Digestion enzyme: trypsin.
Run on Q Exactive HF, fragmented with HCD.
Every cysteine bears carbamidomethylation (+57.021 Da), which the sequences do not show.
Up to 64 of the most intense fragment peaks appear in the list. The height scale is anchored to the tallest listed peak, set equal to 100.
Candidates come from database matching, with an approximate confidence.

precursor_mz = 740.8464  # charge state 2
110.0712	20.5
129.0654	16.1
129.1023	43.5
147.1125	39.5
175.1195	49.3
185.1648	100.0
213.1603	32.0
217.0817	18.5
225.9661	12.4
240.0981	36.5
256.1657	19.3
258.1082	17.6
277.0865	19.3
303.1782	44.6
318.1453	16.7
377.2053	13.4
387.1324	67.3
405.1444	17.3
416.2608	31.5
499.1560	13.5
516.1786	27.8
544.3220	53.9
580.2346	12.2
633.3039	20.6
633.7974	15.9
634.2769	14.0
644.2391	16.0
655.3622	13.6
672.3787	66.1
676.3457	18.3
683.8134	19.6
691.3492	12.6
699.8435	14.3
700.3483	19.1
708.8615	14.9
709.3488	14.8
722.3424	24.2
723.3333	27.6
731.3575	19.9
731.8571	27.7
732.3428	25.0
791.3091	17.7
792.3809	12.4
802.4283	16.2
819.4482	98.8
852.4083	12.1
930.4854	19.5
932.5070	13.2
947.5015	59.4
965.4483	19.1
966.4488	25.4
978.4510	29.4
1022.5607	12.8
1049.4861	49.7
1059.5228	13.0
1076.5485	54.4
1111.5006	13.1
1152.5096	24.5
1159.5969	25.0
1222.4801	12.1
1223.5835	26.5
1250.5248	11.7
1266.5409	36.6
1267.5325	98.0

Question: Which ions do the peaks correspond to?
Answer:
819.4482	y6
387.1324	b3-H2O
672.3787	y5
947.5015	y7
1076.5485	y8
544.3220	y4
175.1195	y1
303.1782	y2
240.0981	b2-H2O
416.2608	y3
516.1786	b4-H2O
1223.5835	y9
930.4854	y7-NH3
277.0865	int. M(ox)E
791.3091	b6-H2O
258.1082	b2
405.1444	b3
802.4283	y6-NH3
644.2391	b5-H2O
1059.5228	y8-NH3

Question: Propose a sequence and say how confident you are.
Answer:
* EQM(ox)EQFQQLQR | very strong